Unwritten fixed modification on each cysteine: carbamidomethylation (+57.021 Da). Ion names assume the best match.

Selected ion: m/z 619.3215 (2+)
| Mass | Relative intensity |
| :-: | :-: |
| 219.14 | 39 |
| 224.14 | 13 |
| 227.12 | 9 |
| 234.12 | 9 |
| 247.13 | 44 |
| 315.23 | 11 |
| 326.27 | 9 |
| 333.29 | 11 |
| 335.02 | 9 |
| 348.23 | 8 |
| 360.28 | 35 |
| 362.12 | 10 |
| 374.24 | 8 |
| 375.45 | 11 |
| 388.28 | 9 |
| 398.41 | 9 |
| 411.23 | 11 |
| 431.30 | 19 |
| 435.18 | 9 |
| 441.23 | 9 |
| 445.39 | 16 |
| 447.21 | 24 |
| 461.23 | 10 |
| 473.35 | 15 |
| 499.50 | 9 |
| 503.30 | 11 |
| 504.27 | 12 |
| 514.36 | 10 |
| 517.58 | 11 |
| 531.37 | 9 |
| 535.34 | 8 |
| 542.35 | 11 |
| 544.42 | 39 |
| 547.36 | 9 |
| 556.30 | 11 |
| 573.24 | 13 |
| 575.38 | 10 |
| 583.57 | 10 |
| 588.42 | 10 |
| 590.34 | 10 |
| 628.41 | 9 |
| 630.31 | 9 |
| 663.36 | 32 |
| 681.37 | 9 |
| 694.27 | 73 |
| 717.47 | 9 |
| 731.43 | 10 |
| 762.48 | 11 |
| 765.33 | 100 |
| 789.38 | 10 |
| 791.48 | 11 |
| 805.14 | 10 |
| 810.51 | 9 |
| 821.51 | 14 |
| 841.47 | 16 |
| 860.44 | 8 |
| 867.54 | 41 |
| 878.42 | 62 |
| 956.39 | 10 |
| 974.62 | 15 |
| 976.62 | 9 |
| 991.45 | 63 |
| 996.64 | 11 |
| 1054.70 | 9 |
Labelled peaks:
y4 447.21
y6 +SC 694.27
y7 +A 765.33
y8 +L 878.42
y9 +I 991.45
b2 +FV 247.13
b3 +I 360.28
b4 +L 473.35
b5 +A 544.42
b7 +SC 791.48
b9 +GQ 976.62
y8-H2O 860.44
a2 219.14
a4 445.39
Possible identities:
* FVILASCGQDK | 0.99
Mods: only the fixed ones
Precursor error: +9.0 ppm
Bonds covered: 6 of 10
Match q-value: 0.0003
Precursor neutral mass: 1236.628 Da

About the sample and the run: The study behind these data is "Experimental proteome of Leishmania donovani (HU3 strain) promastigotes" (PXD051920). The specimen is from Leishmania donovani. The sample: strain: HU3; material: promastigote cells; time: mid-logarithmic growth phase; medium: RPMI with 10% fetal bovine serum and hemin. Peptides were generated by digestion with trypsin. Mass spectrometer: LTQ Orbitrap Velos. Fragments were measured at unit resolution, so match them within 0.5 m/z.